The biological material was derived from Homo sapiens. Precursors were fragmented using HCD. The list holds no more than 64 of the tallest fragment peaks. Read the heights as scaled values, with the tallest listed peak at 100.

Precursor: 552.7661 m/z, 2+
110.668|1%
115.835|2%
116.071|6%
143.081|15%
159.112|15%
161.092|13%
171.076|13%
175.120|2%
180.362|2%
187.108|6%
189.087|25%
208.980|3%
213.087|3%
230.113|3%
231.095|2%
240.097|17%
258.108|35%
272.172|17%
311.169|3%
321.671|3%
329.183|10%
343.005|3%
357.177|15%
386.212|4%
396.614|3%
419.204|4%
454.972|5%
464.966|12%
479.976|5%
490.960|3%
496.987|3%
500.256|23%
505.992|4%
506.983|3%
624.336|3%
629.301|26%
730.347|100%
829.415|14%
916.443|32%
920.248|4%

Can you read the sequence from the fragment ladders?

Precursor neutral mass is 1103.518 Da (m/z 552.7661, charge state 2+).

y-ion series, C-terminus onward, starting at 19.018 (water plus a proton):
y1 175.120: +156.102 = R
y2 272.172: +97.052 = P
y3 386.212: +114.040 = N
y4 500.256: +114.044 = N
y5 629.301: +129.045 = E
y6 730.347: +101.046 = T
y7 829.415: +99.068 = V
y8 916.443: +87.028 = S
Last y ion to whole peptide (MH+): 188.08 = possibly G + M, or S + T

These singly charged ions give only part of the sequence: <188.08>SVTENNPR.

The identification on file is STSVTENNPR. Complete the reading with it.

188.08 Da is ST, whose residues add up to 188.080.
The peptide's calculated mass is 1103.521 Da.

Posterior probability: 0.99
Labelled peaks:
mz,ion
159.112,int(SV-CO)
161.092,a2
171.076,b2-H2O
175.120,y1
187.108,int(SV)
189.087,b2
213.087,int(TE-H2O)
231.095,int(TE)
258.108,b3-H2O
272.172,y2
357.177,b4-H2O
386.212,y3
500.256,y4
629.301,y5
730.347,y6
829.415,y7
916.443,y8